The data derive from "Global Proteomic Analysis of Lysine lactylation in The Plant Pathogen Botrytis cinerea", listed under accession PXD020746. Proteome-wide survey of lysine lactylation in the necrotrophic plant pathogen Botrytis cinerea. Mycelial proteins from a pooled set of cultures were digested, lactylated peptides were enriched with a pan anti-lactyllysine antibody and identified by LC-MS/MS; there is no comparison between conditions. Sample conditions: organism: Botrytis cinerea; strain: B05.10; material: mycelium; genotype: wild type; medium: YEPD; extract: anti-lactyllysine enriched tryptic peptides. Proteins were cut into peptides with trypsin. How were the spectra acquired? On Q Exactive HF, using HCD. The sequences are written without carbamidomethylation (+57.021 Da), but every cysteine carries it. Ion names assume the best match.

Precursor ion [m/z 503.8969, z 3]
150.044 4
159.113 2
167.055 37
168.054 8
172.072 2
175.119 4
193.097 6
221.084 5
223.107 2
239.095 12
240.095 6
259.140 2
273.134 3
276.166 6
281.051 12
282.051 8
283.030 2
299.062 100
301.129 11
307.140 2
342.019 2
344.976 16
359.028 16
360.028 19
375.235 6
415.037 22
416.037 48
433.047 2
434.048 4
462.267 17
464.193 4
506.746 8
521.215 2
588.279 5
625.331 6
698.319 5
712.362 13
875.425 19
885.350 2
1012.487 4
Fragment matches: y(1) 175.12 | y(2) 276.17 | y(3) 375.24 | y(4) 462.27 | y(5) 625.33 | y(6) 712.36 | y(7) 875.43 | y(8) 1012.49 | y(8)++ 506.75 | y(9)++ 588.28 | y(11)++ 698.32 | b(3) 172.07 | b(8) 885.35 | y(2)-NH3 259.14 | internal YYH 464.19 | internal GYYH 521.22
Peptide matches:
- GGGYYHYSYSVTR - 99%
Mods: none
Error: +0.3 ppm
Bonds covered: 11 of 12
Precursor neutral mass: 1508.669 Da
Cleavage: one end was not made by the enzyme